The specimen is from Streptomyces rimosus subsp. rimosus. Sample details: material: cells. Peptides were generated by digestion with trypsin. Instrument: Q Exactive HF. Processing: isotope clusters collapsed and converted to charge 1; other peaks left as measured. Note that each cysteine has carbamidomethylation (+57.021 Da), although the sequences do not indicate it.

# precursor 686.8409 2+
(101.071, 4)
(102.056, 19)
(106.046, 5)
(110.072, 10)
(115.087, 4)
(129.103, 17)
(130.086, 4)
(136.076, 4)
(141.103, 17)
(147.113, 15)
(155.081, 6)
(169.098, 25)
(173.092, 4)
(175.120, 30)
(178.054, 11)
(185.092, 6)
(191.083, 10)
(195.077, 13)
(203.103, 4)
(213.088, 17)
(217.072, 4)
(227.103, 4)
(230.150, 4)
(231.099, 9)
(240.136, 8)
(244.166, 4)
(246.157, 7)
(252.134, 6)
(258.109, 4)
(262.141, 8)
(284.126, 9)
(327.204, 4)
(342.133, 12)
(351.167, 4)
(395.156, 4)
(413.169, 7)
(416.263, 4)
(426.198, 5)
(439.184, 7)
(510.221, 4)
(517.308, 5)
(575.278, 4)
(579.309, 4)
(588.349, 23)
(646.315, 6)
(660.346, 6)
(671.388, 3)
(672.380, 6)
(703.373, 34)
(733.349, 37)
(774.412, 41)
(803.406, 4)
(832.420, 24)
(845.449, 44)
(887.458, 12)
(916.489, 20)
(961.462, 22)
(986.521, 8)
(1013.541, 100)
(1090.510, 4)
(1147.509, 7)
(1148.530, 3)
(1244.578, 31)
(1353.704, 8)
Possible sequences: {"ETEPAAADATAAVR": "99%"}
Mass error: +3.1 ppm
Bond coverage: 10 of 13
Protein match: Xylulose kinase (xylB1, A0ABY3YUZ0)
Protein positions: 150-163
Precursor neutral mass: 1371.667 Da
Order not shown by the fragments: E1-T2, A11-V13
Interpreted peaks:
175.12 → y1
416.26 → y4
517.31 → y5
588.35 → y6
703.37 → y7
774.41 → y8
845.45 → y9
916.49 → y10
1013.54 → y11
231.10 → b2
213.09 → b2-H2O
342.13 → b3-H2O
439.18 → b4-H2O
510.22 → b5-H2O
102.06 → a1
203.10 → a2
141.10 → int(PA-CO)
155.08 → int(AT-H2O)
169.10 → int(PA)
173.09 → int(AT)
227.10 → int(EP)
240.14 → int(PAA)
258.11 → int(AAD)
426.20 → int(PAAAD)